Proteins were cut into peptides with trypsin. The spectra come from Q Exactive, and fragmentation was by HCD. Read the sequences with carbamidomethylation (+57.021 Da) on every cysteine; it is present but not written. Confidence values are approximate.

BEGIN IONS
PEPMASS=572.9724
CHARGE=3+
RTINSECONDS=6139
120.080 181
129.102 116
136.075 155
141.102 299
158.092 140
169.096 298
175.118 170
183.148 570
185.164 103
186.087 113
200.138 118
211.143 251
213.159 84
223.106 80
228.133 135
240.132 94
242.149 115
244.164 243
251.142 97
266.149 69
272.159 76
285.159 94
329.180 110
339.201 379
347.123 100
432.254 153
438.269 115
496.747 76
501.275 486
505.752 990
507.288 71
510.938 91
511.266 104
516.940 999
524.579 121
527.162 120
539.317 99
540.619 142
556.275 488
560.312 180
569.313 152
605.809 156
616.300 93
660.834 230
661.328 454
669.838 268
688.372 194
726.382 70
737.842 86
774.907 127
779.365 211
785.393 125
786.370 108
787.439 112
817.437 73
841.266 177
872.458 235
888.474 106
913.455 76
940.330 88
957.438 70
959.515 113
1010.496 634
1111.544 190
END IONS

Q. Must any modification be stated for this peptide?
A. None.

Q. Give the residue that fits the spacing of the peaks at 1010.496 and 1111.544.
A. Peak-to-peak difference 101.048; matches threonine (T), residue mass 101.048.

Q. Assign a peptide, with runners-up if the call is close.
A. {"PAPIQVTPGASEHTVGR": "99%"}

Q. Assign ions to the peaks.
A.
ion	m/z
a2	141.102
y1-NH3	158.092
b2	169.096
y1	175.118
internal PI-CO	183.148
internal QV-CO	200.138
internal PI	211.143
internal QV	228.133
internal IQ	242.149
b3	266.149
y5(2+)	285.159
internal QVT	329.180
internal PIQ	339.201
y4	432.254
internal PIQV	438.269
y10-H2O(2+)	496.747
y10(2+)	505.752
b5	507.288
y15(3+)	516.940
internal PIQVT	539.317
y16(3+)	540.619
y11(2+)	556.275
y5	569.313
y12(2+)	605.809
y13-H2O(2+)	660.834
y13-NH3(2+)	661.328
y13(2+)	669.838
y14(2+)	726.382
y15(2+)	774.907
y7	785.393
b8-NH3	787.439
y10	1010.496
y11	1111.544